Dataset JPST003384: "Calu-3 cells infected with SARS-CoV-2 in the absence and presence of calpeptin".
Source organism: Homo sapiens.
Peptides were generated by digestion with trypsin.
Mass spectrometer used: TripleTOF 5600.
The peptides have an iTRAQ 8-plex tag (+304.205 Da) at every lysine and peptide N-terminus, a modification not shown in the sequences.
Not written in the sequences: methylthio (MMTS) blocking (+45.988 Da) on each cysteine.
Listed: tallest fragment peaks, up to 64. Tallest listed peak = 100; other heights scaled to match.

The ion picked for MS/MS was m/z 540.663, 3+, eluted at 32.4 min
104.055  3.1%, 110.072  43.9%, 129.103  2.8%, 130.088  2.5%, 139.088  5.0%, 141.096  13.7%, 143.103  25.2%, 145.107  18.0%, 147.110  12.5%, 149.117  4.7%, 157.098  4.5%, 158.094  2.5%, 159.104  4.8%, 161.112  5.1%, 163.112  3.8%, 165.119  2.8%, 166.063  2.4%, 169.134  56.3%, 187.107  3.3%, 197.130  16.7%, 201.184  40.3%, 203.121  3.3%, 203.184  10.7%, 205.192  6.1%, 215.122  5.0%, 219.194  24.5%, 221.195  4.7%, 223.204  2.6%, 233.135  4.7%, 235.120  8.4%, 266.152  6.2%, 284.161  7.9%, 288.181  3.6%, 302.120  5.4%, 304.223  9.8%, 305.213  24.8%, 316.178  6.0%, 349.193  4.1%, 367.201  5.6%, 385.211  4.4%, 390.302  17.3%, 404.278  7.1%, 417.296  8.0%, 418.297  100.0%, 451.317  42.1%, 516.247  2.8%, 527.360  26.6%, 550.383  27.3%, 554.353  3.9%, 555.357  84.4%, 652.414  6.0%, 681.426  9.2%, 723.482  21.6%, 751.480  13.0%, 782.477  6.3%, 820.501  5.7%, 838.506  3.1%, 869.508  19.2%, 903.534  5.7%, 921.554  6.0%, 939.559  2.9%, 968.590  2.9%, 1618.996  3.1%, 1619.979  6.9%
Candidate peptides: {"IHPVSTMVK": 0.99}
Modifications: only the fixed ones
Monoisotopic mass: 1618.9690 Da
Explained intensity: 68%
Cleavages seen: 8 of 8
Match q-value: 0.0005
Species: Homo sapiens
Labelled peaks: 104.06 -> Imm-M | 110.07 -> Imm-H | 169.13 -> internal-PV-CO | 187.11 -> internal-VS | 197.13 -> internal-PV | 235.12 -> internal-HP | 266.15 -> internal-PVS-H2O | 284.16 -> internal-PVS | 305.21 -> intact tag | 385.21 -> internal-PVST | 390.30 -> a_1 | 418.30 -> b_1 | 451.32 -> y_1 | 516.25 -> internal-PVSTM | 527.36 -> a_2 | 550.38 -> y_2 | 555.36 -> b_2 | 652.41 -> b_3 | 681.43 -> y_3 | 723.48 -> a_4 | 751.48 -> b_4 | 782.48 -> y_4 | 820.50 -> b_5-H2O | 838.51 -> b_5 | 869.51 -> y_5 | 921.55 -> b_6-H2O | 939.56 -> b_6 | 968.59 -> y_6 | 1619.98 -> precursor